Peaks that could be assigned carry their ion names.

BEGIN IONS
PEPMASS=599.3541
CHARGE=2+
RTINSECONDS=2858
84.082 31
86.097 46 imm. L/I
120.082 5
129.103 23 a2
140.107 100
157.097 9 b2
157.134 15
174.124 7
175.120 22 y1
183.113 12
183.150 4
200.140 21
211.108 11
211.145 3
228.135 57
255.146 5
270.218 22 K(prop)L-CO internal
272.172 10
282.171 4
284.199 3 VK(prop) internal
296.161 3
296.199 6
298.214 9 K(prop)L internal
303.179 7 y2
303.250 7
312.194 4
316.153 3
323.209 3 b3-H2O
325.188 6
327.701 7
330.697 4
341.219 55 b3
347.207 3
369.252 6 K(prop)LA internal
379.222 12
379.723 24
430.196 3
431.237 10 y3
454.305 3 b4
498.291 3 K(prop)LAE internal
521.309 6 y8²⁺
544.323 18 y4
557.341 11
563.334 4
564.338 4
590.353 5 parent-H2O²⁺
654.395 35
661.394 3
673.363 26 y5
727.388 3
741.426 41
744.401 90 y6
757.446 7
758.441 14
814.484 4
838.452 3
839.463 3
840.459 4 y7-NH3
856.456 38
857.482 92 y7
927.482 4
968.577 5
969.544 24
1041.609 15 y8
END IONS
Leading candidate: GVK(prop)LAELQQR
Conf.: 90%
Monoisotopic mass: 1196.6877 Da
Precursor error: +4.9 ppm
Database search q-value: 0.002
Protein: Vesicle-associated membrane protein 5 (VAMP5, O95183)
Organism: Homo sapiens
Order not shown by the fragments: G1-V2

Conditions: Taxon: Homo sapiens. Conditions of this sample: strain: U2OS; material: cells (histone gel bands from total extract). The protease here was trypsin. How were the spectra acquired? On Q Exactive HF, using HCD.